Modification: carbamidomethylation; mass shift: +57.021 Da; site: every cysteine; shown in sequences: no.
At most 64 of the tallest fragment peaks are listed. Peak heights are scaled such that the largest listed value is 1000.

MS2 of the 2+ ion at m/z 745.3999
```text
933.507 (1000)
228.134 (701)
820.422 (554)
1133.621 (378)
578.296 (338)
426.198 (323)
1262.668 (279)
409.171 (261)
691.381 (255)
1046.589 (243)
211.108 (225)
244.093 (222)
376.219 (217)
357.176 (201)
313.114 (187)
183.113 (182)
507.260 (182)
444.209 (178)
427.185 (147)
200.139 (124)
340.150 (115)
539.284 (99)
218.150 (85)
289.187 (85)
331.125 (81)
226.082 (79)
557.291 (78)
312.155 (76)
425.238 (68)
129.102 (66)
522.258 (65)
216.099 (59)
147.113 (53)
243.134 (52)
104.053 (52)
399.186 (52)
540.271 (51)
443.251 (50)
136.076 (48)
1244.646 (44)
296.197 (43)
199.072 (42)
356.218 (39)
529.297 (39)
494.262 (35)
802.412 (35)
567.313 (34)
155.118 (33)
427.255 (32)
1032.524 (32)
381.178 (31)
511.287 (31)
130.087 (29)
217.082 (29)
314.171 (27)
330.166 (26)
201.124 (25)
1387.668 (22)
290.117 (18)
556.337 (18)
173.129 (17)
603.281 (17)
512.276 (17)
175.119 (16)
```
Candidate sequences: {"LNESIIEIAMSAAK": "secure, 99%"}
Chemical formula: C64H112N16O22S | Calculated mass: 1488.7858 Da | Precursor error: -0.4 ppm | Explained intensity: 88% | Bonds covered: 12 of 13 | Organism: Nitrososphaera viennensis
Annotation:
```text
933.507 (1000) y9
228.134 (701) b2
820.422 (554) y8
1133.621 (378) y11
578.296 (338) y6
426.198 (323) b4-H2O
1262.668 (279) y12
409.171 (261) unknown
691.381 (255) y7
1046.589 (243) y10
211.108 (225) b2-NH3
244.093 (222) int NE
376.219 (217) y4
357.176 (201) b3
313.114 (187) int NES-H2O
183.113 (182) unknown
507.260 (182) y5
444.209 (178) b4
427.185 (147) b4-NH3
200.139 (124) a2
340.150 (115) b3-NH3
539.284 (99) b5-H2O
218.150 (85) y2
289.187 (85) y3
331.125 (81) int NES
226.082 (79) int NE-H2O
557.291 (78) b5
312.155 (76) int ESI-H2O
425.238 (68) unknown
129.102 (66) y1-H2O
522.258 (65) unknown
216.099 (59) int NE-CO
147.113 (53) y1
243.134 (52) int IE
104.053 (52) Imm-M
399.186 (52) unknown
540.271 (51) b5-NH3
443.251 (50) int ESII
136.076 (48) unknown
1244.646 (44) y12-H2O
296.197 (43) unknown
199.072 (42) int ES-H2O
356.218 (39) int IIE
529.297 (39) a5
494.262 (35) unknown
802.412 (35) y8-H2O
567.313 (34) y11²⁺
155.118 (33) unknown
427.255 (32) int IEIA
1032.524 (32) unknown
381.178 (31) unknown
511.287 (31) unknown
130.087 (29) y1-NH3
217.082 (29) int ES
314.171 (27) int EIA
330.166 (26) int ESI
201.124 (25) y2-NH3
1387.668 (22) unknown
290.117 (18) int AMS
556.337 (18) unknown
173.129 (17) unknown
603.281 (17) unknown
512.276 (17) unknown
175.119 (16) unknown
```

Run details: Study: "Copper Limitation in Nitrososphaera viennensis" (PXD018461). Sample organism: Nitrososphaera viennensis EN76. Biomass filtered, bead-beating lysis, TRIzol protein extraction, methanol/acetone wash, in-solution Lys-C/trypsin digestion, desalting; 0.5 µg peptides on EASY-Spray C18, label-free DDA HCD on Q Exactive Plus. Sample conditions: strain: EN76; material: cells; treatment: copper limitation (TETA chelator); time: 13 days; extract: TRIzol protein extract. Digestion enzyme: trypsin. The instrument in this experiment was Q Exactive Plus. Peaks come from MaxQuant's processed lists, in which most multiply charged fragments are given as 1+.